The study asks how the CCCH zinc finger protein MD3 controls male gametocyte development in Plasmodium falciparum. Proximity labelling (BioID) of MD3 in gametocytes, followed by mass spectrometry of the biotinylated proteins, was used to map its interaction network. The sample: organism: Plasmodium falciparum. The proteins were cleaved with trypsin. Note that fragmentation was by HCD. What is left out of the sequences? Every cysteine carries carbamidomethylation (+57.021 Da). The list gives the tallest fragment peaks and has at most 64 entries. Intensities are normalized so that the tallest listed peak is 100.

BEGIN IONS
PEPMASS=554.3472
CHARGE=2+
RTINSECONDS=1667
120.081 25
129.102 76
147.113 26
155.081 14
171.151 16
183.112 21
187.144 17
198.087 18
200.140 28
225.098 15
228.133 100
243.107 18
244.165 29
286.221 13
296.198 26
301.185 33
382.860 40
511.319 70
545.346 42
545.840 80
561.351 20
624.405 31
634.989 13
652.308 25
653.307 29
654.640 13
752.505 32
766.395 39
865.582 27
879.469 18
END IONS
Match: QNIKLPLGPK
Probability: 99%
Lower-ranked matches: n/a
Modifications: none
Intensity explained: 65%
Measured neutral mass: 1106.680 Da
Order not fixed by the main ion series: Q1-N2, P6-L7
Marked peaks:
147.113  y1
244.165  y2
301.185  y3
511.319  y5
624.405  y6
752.505  y7
865.582  y8
243.107  b2
129.102  y1-H2O
225.098  b2-H2O
545.346  p-H2O²⁺
545.840  p-NH3²⁺
155.081  int GP
200.140  int NI-CO
228.133  int NI